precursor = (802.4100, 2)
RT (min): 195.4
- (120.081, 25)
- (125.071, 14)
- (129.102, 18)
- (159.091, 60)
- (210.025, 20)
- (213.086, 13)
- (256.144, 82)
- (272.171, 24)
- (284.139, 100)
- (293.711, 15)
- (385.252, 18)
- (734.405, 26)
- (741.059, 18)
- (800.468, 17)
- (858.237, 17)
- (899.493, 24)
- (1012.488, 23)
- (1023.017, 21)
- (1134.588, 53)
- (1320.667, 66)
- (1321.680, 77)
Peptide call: PWWTDALYWLPR
How sure: very likely
Precursor mass error: +4.4 ppm
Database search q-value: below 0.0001
Measured neutral mass: 1602.805 Da
Identified fragments:
  284.139 b2
  256.144 a2
  1321.680 y10 M+1
  1320.667 y10
  159.091 imm W
  1134.588 y9
  272.171 y2
  385.252 y3

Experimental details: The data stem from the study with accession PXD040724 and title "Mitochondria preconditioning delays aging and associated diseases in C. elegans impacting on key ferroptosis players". Source organism: Caenorhabditis elegans. Sample conditions: material: whole worms; extract: tryptic digest of worm lysate. Digested with trypsin. The peptides were measured on Q Exactive.